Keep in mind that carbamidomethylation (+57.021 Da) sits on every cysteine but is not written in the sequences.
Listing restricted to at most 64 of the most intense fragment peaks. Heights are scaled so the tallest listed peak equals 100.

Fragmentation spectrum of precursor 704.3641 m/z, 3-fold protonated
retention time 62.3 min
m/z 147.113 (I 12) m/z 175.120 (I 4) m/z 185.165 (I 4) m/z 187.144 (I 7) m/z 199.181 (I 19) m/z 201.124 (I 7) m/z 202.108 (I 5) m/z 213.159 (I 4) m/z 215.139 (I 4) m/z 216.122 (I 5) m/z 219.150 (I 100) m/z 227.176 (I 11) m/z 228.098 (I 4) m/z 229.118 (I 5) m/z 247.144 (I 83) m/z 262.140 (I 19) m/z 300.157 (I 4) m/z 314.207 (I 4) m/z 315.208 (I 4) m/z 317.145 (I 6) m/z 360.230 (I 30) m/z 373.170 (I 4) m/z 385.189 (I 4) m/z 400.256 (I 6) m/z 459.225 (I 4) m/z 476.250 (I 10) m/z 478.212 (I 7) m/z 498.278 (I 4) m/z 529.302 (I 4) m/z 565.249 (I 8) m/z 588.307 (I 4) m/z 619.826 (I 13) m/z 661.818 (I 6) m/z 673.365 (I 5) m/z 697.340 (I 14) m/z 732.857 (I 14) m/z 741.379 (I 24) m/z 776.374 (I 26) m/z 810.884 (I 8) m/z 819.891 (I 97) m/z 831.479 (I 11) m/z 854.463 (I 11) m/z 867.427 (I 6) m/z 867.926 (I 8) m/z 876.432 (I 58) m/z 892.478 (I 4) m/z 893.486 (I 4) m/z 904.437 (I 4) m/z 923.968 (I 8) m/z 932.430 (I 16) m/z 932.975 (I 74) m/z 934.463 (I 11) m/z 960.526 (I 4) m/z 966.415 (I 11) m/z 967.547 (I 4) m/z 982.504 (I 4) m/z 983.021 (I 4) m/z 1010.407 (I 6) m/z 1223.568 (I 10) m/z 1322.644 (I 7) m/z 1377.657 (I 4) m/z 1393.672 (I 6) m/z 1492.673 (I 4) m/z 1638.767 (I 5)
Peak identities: 147.113 = y1; 262.140 = y2; 478.212 = y4; 565.249 = y5; 966.415 = y8; 1223.568 = y10; 1322.644 = y11; 661.818 = y11^2+; 1393.672 = y12; 697.340 = y12^2+; 732.857 = y13^2+; 776.374 = y14^2+; 1638.767 = y15; 819.891 = y15^2+; 876.432 = y16^2+; 932.975 = y17^2+; 982.504 = y18^2+; 247.144 = b2; 360.230 = b3; 373.170 = y3-H2O; 810.884 = y15-H2O^2+; 867.427 = y16-H2O^2+; 867.926 = y16-NH3^2+; 923.968 = y17-H2O^2+; 219.150 = a2; 185.165 = internal VL-CO; 199.181 = internal LL-CO; 201.124 = internal LS; 213.159 = internal VL; 227.176 = internal LL; 314.207 = internal LLS; 317.145 = internal SSAA
Best hit: FVLLSSAAVTRPNW(+3.99)SSEDK
Probability correct: 85%
Other contenders: something else - 15%
Modifications: oxidation to kynurenine on W14
Error: +0.5 ppm
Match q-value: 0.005
Organism: Ectocarpus siliculosus
Precursor neutral mass: 2110.070 Da
Stretches of unproven order: T10-R11, P12-W14, S16-E17

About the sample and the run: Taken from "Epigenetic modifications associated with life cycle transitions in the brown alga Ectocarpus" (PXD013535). The biological material was derived from Ectocarpus siliculosus. The protease used was trypsin. Instrument and fragmentation method: Q Exactive HF-X, HCD.